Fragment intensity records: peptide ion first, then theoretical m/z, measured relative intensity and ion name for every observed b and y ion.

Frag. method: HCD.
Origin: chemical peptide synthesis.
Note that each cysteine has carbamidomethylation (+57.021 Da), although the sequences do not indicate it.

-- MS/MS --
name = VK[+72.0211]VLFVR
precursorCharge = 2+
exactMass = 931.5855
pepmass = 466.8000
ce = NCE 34
m/e | abundance | Ion
:-: | :-: | :-:
175.119 | 19 | y1
274.187 | 4 | y2
300.192 | 29 | b2
399.260 | 5 | b3
417.266 | 2 | y6++
421.256 | 13 | y3
512.344 | 1 | b4
534.340 | 42 | y4
633.408 | 100 | y5
659.413 | 1 | b5
833.524 | 39 | y6

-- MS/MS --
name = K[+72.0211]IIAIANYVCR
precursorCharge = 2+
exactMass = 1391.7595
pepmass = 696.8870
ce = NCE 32
m/e | abundance | Ion
:-: | :-: | :-:
175.119 | 18 | y1
314.207 | 100 | b2
427.292 | 45 | b3
483.745 | 1 | y8++
498.329 | 22 | b4
597.281 | 1 | y4
611.413 | 2 | b5
682.450 | 1 | b6
959.556 | 2 | b8
966.483 | 1 | y8
1192.651 | 1 | y10

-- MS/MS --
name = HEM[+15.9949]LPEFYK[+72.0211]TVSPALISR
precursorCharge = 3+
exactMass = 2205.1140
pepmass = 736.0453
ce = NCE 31
m/e | abundance | Ion
:-: | :-: | :-:
175.119 | 66 | y1
262.151 | 12 | y2
267.109 | 8 | b2
312.644 | 2 | b5++
328.708 | 4 | y6++
372.224 | 4 | y7++
375.235 | 16 | y3
414.144 | 10 | b3
421.758 | 2 | y8++
450.700 | 1 | b7++
472.282 | 6 | y9++
527.228 | 28 | b4
559.356 | 5 | y5
572.340 | 2 | y10++
624.281 | 11 | b5
632.289 | 6 | b9++
656.409 | 55 | y6
682.813 | 3 | b10++
727.406 | 25 | y12++
732.347 | 3 | b11++
743.441 | 100 | y7
753.324 | 10 | b6
842.509 | 49 | y8
900.392 | 31 | b7
916.450 | 3 | b15++
943.557 | 66 | y9
1016.508 | 14 | b17++
1063.455 | 19 | b8
1143.673 | 8 | y10
1263.571 | 4 | b9
1364.619 | 2 | b10
1463.688 | 1 | b11

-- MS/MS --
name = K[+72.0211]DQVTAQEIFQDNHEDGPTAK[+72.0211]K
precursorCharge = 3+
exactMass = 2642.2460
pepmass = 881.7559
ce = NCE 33
m/e | abundance | Ion
:-: | :-: | :-:
147.113 | 20 | y1
316.150 | 60 | b2
347.229 | 36 | y2
418.266 | 15 | y3
444.209 | 100 | b3
519.314 | 4 | y4
527.762 | 3 | y9++
543.277 | 25 | b4
616.366 | 8 | y5
642.297 | 4 | y11++
644.325 | 5 | b5
673.388 | 53 | y6
779.860 | 8 | y13++
788.415 | 14 | y7
836.402 | 10 | y14++
900.924 | 11 | y15++
917.457 | 16 | y8
964.953 | 9 | y16++
1000.471 | 20 | y17++
1050.995 | 25 | y18++
1054.516 | 14 | y9
1100.529 | 9 | y19++
1168.559 | 15 | y10
1283.586 | 20 | y11
1411.645 | 11 | y12
1558.713 | 30 | y13
1671.797 | 8 | y14
1800.840 | 4 | y15

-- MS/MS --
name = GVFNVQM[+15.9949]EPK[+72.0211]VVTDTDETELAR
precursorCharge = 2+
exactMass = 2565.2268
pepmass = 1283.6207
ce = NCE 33
m/e | abundance | Ion
:-: | :-: | :-:
157.097 | 2 | b2
175.119 | 17 | y1
246.156 | 6 | y2
304.166 | 10 | b3
359.240 | 15 | y3
418.208 | 16 | b4
488.283 | 8 | y4
517.277 | 15 | b5
589.330 | 16 | y5
718.373 | 40 | y6
823.418 | 7 | y14++
833.400 | 7 | y7
921.413 | 4 | b8
934.448 | 48 | y8
1049.475 | 17 | y9
1150.522 | 56 | y10
1249.591 | 63 | y11
1348.659 | 30 | y12
1548.775 | 8 | y13
1645.828 | 100 | y14
1774.870 | 19 | y15
1921.906 | 3 | y16

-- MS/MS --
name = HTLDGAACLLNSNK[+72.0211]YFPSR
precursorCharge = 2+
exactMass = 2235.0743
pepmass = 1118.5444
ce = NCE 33
m/e | abundance | Ion
:-: | :-: | :-:
175.119 | 16 | y1
239.114 | 100 | b2
352.198 | 7 | b3
359.204 | 53 | y3
467.225 | 29 | b4
506.272 | 27 | y4
524.246 | 5 | b5
595.283 | 17 | b6
666.321 | 14 | b7
669.336 | 18 | y5
869.452 | 9 | y6
983.495 | 13 | y7
1070.526 | 25 | y8
1166.562 | 26 | b11
1184.569 | 44 | y9
1297.654 | 35 | y10
1410.738 | 22 | y11
1730.817 | 5 | b15
1769.864 | 10 | y15

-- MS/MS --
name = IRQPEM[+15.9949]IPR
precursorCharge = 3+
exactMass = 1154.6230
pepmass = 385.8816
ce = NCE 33
m/e | abundance | Ion
:-: | :-: | :-:
136.589 | 2 | y2++
175.119 | 100 | y1
199.629 | 8 | b3++
248.156 | 4 | b4++
270.192 | 26 | b2
272.172 | 85 | y2
312.677 | 3 | b5++
385.256 | 54 | y3
398.251 | 77 | b3
521.777 | 6 | y8++
532.291 | 20 | y4
624.346 | 23 | b5
771.382 | 6 | b6

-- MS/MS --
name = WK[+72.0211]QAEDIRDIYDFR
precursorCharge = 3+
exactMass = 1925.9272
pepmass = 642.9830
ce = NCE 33
m/e | abundance | Ion
:-: | :-: | :-:
175.119 | 28 | y1
322.187 | 100 | y2
387.203 | 10 | b2
437.214 | 2 | y3
515.261 | 3 | b3
549.291 | 35 | y8++
600.278 | 2 | y4
606.804 | 3 | y9++
671.325 | 3 | y10++
706.844 | 16 | y11++
713.362 | 7 | y5
770.873 | 36 | y12++
828.389 | 5 | y6
830.368 | 1 | b6
870.931 | 33 | y13++